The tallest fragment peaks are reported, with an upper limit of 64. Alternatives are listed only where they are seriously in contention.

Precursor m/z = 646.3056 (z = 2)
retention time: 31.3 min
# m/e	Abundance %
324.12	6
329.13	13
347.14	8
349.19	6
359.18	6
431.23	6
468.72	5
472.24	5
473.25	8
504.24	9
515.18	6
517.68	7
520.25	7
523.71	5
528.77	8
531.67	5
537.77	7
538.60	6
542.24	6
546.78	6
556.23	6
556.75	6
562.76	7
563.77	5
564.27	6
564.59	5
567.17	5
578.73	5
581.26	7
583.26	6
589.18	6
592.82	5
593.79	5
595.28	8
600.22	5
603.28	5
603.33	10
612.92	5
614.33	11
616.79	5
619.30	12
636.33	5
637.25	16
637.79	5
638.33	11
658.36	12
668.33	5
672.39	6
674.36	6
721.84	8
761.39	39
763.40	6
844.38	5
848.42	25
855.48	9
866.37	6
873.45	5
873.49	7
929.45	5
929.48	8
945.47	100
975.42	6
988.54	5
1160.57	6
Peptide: MSQPSSAVNTNR (confidence 0.99)
Modified residues: none
Calculated monoisotopic mass: 1290.5986 Da
Precursor mass error: -1.5 ppm
Cleavages seen: 7 of 11
Protein: Cytoskeletal signaling protein slm1 (slm1, O94447)
Protein positions: 450-461
Species: Schizosaccharomyces pombe
Precursor neutral mass: 1290.597 Da
Order taken from the database: S2-Q3, N9-R12
Fragment ions: 945.47: y9, 761.39: y7, 848.42: y8, 329.13: b3-H2O, 603.33: y5, 504.24: y4, 528.77: y10-NH3^2, 347.14: b3, 473.25: y9^2, 674.36: y6, 1160.57: y11, 637.79: p-NH3^2

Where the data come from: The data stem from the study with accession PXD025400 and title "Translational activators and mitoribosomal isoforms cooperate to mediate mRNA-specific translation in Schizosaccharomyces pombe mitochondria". The sample analysed here came from Schizosaccharomyces pombe 927. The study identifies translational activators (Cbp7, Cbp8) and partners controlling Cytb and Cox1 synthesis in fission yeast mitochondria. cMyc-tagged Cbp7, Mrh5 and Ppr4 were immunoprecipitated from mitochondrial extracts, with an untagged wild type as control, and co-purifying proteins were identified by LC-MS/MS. Sample conditions: material: mitochondria; extract: anti-cMyc immunoprecipitate. Digestion was done with trypsin. Instrument | timsTOF Pro.